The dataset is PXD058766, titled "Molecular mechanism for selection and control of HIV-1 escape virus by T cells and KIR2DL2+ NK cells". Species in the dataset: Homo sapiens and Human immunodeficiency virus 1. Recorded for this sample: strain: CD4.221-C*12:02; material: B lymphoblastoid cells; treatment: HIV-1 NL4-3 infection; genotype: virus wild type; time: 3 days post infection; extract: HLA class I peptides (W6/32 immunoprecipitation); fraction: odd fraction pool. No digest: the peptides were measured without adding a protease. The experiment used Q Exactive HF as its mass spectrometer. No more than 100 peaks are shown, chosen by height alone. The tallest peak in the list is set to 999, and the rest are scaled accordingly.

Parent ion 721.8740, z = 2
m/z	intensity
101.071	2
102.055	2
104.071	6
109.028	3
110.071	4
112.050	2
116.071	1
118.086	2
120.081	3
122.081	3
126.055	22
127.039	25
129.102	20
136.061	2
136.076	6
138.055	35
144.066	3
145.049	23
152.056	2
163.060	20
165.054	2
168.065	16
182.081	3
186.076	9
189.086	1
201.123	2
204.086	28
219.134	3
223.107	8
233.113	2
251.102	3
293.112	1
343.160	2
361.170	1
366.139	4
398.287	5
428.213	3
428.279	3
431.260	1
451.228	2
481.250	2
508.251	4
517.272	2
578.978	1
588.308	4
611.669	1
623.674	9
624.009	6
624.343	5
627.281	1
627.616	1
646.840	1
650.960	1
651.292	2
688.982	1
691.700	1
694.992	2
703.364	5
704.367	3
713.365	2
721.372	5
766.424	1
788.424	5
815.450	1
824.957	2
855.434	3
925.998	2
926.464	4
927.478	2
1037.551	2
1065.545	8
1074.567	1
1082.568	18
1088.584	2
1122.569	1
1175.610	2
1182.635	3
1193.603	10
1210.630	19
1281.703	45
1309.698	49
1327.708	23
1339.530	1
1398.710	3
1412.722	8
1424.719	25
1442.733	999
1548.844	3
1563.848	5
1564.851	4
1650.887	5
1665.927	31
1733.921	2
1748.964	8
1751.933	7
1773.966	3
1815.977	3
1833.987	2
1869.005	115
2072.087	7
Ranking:
- SYTRFSLARQVD (confidence 90%)
Mods: none
Bond coverage: 8 of 11
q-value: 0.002
Source protein: Transferrin receptor protein 1 (TFRC, P02786)
Residues: 19-30
Order not fixed by the main ion series: S1-Y2, T3-R4, S6-L7
Ions assigned: imm. Q 101.07; imm. F 120.08; imm. Y 136.08; a2 223.11; y2 233.11; b2 251.10; y3-H2O 343.16; y3 361.17; b4 508.25; y4 517.27; y5 588.31; b11-NH3++ 646.84; p-NH3++ 713.37; y7 788.42; b7 855.43; b8 926.46; b9-NH3 1065.55; y9-NH3 1074.57; b9 1082.57; y10-NH3 1175.61; a10 1182.64; b10-NH3 1193.60; b10 1210.63; a11 1281.70; b11 1309.70; p 1442.73